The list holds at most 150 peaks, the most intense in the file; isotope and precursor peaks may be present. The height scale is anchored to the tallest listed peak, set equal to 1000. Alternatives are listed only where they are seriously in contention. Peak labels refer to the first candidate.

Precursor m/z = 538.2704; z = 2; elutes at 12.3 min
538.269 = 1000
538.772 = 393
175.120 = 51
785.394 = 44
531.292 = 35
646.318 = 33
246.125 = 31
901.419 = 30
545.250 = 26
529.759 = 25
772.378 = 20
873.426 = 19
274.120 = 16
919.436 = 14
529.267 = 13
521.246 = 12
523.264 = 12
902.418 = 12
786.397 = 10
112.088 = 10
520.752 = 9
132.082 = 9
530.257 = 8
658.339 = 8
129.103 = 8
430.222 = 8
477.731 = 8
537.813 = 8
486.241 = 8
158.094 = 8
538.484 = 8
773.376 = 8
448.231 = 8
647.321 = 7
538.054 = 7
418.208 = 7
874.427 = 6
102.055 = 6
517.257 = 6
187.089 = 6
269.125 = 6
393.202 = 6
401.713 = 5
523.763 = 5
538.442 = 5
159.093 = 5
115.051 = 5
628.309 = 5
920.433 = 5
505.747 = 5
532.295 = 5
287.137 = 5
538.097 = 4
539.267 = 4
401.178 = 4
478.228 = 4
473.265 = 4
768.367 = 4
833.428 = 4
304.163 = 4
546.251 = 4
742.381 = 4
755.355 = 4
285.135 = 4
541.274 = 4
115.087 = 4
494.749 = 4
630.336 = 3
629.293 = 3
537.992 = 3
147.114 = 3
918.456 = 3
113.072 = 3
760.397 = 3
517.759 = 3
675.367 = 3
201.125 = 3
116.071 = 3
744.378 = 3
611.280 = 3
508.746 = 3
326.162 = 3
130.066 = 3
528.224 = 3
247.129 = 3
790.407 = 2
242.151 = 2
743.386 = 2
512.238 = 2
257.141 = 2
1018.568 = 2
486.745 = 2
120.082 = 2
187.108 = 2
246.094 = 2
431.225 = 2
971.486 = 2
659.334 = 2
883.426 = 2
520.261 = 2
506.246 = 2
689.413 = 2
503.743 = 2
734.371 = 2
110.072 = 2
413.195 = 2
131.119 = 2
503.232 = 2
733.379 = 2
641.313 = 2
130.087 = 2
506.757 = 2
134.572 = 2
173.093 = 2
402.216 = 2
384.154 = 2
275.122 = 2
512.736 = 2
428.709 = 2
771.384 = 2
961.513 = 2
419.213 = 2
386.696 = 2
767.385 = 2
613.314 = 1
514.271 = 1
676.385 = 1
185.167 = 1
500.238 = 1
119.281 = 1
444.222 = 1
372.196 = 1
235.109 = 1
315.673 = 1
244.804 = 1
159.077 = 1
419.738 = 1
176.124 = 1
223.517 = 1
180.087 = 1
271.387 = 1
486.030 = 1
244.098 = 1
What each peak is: 175.120 y1, 304.163 y2, 418.208 y3, 531.292 y4, 646.318 y5, 401.713 y6(2+), 494.749 y7(2+), 274.120 b2, 430.222 b3, 545.250 b4, 658.339 b5, 772.378 b6, 386.696 b6(2+), 901.419 b7, 158.094 y1-NH3, 287.137 y2-NH3, 401.178 y3-NH3, 257.141 y4-H2O(2+), 628.309 y5-H2O, 629.293 y5-NH3, 785.394 y6-NH3, 393.202 y6-NH3(2+), 486.241 y7-NH3(2+), 413.195 b3-NH3, 528.224 b4-NH3, 641.313 b5-NH3, 755.355 b6-NH3, 246.125 a2, 517.257 a4, 630.336 a5, 744.378 a6, 873.426 a7, 529.267 precursor-H2O(2+), 529.759 precursor-NH3(2+), 538.269 precursor(2+), 102.055 imm. E, 112.088 imm. R-NH3, 159.093 imm. W, 176.124 y1+i, 247.129 a2+i, 275.122 b2+i, 402.216 y6(2+)+i, 419.213 y3+i, 431.225 b3+i, 486.745 y7-NH3(2+)+i, 530.257 precursor-NH3(2+)+i, 532.295 y4+i, 538.772 precursor(2+)+i, 546.251 b4+i, 647.321 y5+i, 773.376 b6+i, 786.397 y6-NH3+i, 874.427 a7+i, 902.418 b7+i
Proposed peptides: {"SWRDLNER": "99%"}
Calculated mass: 1074.5207 Da; Share of listed intensity explained: 87%; Backbone bonds with an ion: 7 of 7; Species: Acididesulfobacillus acetoxydans; Order not fixed by the main ion series: none

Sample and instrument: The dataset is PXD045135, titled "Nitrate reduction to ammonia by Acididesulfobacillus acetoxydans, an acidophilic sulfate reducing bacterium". Source organism: Acididesulfobacillus acetoxydans. Sample conditions: strain: DSM 29876; material: cells; medium: anoxic basal medium with glycerol and yeast extract; time: mid-exponential phase; treatment: nitrate as electron acceptor (20 mM nitrate). Digestion enzyme: trypsin. The instrument in this experiment was Orbitrap Exploris 480; ions were fragmented by HCD.